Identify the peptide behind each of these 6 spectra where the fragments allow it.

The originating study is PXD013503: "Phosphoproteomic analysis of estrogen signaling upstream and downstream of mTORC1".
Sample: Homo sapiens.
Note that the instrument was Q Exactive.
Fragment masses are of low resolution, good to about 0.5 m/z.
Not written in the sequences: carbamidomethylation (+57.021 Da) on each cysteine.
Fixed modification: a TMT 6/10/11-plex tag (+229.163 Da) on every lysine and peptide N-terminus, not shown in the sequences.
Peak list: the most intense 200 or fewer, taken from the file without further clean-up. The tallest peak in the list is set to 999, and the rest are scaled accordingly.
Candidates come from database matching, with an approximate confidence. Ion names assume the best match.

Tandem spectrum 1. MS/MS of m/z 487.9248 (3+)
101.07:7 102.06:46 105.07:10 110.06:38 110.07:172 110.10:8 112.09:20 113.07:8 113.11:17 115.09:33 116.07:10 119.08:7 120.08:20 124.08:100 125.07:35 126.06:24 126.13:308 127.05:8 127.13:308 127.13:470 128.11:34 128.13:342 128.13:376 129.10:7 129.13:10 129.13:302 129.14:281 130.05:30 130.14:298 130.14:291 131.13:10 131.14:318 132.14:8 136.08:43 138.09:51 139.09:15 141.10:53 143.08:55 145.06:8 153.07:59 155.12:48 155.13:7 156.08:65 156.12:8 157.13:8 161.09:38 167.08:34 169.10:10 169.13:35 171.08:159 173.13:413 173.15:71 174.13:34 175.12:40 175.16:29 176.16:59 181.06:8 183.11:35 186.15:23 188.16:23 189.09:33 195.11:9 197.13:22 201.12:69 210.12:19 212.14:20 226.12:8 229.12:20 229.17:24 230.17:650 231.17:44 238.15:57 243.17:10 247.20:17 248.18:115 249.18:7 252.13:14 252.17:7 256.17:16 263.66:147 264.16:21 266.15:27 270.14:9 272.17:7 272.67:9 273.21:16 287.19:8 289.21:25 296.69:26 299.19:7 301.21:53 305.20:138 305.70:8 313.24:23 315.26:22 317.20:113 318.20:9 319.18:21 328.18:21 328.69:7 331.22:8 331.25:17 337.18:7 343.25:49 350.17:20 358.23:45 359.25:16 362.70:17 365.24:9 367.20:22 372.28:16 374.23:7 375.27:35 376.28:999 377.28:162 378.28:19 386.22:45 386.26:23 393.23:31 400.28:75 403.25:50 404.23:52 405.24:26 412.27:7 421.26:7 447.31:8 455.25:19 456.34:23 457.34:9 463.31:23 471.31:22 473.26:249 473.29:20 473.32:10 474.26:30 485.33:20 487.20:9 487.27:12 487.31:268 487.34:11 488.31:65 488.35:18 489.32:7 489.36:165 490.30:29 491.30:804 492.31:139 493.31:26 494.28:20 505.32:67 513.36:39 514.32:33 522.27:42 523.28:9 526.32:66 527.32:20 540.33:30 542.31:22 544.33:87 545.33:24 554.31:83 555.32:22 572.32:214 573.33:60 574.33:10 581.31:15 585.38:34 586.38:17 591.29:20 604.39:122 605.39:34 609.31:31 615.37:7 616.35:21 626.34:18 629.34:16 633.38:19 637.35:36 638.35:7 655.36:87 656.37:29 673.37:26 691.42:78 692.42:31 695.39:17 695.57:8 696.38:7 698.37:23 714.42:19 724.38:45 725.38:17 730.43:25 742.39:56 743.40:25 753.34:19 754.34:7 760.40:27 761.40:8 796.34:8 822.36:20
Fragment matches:
376.28	y1
604.39	y3
691.42	y4
317.20	b1
404.23	b2
572.32	b4-H2O
473.26	b3-H2O or y2-H2O
491.30	y2 or b3
377.28	y1 M+1
605.39	y3 M+1
692.42	y4 M+1
Peptide: SSSVT[Phospho]SIDK
ID confidence: 55%
Observed mass: 1460.753 Da

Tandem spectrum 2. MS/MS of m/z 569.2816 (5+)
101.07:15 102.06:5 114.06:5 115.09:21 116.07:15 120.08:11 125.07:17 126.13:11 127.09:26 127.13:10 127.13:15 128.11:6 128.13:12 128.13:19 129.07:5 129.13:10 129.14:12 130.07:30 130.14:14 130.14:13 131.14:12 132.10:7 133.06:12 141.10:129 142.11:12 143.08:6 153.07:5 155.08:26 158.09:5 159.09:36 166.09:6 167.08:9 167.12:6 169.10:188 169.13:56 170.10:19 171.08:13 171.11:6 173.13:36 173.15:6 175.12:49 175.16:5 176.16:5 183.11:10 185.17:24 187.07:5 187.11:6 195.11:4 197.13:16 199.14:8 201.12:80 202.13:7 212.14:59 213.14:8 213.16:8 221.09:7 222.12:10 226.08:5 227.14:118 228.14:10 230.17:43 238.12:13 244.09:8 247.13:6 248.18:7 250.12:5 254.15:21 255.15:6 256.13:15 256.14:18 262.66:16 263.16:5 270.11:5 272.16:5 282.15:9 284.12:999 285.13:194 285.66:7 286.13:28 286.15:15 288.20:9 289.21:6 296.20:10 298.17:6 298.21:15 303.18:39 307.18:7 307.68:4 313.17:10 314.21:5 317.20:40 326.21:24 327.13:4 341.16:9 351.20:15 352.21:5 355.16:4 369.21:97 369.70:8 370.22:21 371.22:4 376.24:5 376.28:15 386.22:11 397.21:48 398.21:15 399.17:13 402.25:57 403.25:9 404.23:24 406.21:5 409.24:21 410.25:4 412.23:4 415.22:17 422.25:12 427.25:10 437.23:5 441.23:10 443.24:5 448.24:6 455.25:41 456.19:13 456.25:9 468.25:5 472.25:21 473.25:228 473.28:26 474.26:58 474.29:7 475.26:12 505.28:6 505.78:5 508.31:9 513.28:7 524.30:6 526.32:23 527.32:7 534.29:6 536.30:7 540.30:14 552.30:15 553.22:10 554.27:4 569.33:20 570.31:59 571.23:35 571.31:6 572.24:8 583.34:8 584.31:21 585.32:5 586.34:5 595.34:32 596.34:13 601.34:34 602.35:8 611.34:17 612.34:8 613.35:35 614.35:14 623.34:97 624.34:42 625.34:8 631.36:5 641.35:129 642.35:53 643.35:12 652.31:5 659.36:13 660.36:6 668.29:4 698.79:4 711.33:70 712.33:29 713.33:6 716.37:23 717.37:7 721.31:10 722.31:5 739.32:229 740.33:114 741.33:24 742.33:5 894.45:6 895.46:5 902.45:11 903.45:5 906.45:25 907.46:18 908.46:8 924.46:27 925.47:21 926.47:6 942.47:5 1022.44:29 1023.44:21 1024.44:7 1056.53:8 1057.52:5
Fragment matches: no ion series assigned
Peptide: no reliable match
Observed mass: 2841.372 Da

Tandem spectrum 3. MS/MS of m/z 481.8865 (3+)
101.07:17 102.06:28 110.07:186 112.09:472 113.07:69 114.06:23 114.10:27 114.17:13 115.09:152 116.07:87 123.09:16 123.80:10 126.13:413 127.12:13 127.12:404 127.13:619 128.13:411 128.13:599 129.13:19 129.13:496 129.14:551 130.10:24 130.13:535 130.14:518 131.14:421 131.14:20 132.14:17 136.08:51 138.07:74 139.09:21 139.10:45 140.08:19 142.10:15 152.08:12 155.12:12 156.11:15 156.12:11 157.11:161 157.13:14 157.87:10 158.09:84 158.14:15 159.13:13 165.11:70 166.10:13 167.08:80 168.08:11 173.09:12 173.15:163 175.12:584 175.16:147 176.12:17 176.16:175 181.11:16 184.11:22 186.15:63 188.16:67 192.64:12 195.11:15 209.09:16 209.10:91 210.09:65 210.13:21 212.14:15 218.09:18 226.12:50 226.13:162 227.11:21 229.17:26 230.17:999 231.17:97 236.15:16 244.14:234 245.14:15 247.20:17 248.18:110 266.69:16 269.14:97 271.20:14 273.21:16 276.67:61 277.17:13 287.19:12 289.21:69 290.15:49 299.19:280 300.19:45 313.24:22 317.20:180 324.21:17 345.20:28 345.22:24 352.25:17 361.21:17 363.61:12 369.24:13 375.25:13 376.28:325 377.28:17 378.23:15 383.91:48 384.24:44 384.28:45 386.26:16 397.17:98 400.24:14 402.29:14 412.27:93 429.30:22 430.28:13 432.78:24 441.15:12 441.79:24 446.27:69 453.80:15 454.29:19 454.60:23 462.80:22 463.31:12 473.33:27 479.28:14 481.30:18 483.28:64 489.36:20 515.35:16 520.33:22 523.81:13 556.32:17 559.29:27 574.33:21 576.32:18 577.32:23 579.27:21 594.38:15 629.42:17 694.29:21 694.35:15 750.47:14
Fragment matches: no ion series assigned
Peptide: unidentified
Observed mass: 1442.638 Da

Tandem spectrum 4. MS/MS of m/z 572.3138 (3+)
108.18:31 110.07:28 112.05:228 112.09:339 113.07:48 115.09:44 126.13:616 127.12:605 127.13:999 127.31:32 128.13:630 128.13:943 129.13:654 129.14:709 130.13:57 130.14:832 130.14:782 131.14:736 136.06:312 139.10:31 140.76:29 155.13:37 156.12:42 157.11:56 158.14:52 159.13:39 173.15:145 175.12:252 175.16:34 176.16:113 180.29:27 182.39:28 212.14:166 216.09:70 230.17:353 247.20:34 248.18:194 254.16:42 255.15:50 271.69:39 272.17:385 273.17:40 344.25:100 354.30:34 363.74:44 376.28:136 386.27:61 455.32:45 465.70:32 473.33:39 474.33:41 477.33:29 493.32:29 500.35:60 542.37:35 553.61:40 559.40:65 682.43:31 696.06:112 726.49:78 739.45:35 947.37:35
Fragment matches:
175.12	y1
272.17	y2
386.27	y3
500.35	y4
947.37	y7
474.33	y7²⁺
157.11	y1-H2O
254.16	y2-H2O
255.15	y2-NH3
559.40	b5-H3PO4²⁺
136.06	Imm-Y
Peptide: T[Phospho]KQRYNNPR
ID confidence: 85%
Monoisotopic mass: 1713.9081 Da
Protein: Vesicle-trafficking protein SEC22a (SEC22A, Q96IW7)
Position in protein: 122-130
Observed mass: 1713.920 Da

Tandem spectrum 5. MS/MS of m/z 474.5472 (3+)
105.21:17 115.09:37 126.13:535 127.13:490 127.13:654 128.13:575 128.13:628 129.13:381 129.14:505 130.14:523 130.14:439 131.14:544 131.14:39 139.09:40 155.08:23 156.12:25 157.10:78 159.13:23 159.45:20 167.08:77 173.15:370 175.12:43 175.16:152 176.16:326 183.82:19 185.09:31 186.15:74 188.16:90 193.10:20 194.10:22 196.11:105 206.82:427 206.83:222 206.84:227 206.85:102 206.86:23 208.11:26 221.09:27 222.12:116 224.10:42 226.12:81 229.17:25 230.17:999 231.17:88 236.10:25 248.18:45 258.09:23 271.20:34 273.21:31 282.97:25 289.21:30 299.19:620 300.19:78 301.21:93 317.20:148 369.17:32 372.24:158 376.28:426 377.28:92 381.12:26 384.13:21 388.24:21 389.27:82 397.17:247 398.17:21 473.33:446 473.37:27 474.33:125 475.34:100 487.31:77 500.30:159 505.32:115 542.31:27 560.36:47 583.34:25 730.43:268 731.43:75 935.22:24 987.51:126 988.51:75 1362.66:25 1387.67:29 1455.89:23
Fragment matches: no ion series assigned
Peptide: unknown
Observed mass: 1420.620 Da

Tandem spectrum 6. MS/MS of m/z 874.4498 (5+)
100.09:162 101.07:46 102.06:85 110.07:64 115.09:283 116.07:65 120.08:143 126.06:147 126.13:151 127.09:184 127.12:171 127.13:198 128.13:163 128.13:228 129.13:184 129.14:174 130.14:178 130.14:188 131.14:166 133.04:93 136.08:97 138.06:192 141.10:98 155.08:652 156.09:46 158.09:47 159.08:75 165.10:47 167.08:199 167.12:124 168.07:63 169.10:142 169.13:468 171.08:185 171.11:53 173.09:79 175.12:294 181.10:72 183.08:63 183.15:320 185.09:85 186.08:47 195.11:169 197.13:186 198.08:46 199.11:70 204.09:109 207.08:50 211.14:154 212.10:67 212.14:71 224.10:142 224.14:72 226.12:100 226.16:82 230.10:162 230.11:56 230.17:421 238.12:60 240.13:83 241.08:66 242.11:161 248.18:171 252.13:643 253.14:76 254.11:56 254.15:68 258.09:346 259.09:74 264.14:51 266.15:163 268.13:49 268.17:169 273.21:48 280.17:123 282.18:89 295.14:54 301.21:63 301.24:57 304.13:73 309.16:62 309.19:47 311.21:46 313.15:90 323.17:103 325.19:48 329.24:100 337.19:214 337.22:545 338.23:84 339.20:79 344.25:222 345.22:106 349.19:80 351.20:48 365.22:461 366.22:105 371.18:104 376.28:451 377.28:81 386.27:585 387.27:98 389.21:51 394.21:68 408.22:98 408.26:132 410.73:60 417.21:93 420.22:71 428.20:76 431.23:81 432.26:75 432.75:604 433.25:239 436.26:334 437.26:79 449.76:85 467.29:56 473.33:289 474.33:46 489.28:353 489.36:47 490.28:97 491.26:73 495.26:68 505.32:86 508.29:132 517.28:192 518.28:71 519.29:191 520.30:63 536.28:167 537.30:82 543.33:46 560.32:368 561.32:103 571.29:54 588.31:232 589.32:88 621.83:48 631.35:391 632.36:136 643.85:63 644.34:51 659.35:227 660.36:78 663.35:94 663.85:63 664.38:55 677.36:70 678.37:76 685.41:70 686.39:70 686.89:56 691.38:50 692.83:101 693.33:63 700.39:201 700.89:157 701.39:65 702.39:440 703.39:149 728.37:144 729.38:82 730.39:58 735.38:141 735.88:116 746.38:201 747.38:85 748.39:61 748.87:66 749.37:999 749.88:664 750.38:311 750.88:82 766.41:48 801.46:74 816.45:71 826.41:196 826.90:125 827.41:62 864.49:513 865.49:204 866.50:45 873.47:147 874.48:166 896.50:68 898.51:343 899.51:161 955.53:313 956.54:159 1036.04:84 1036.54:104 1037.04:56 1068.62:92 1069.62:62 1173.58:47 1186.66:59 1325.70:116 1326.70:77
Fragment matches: no ion series assigned
Peptide: no peptide assigned
Observed mass: 4367.213 Da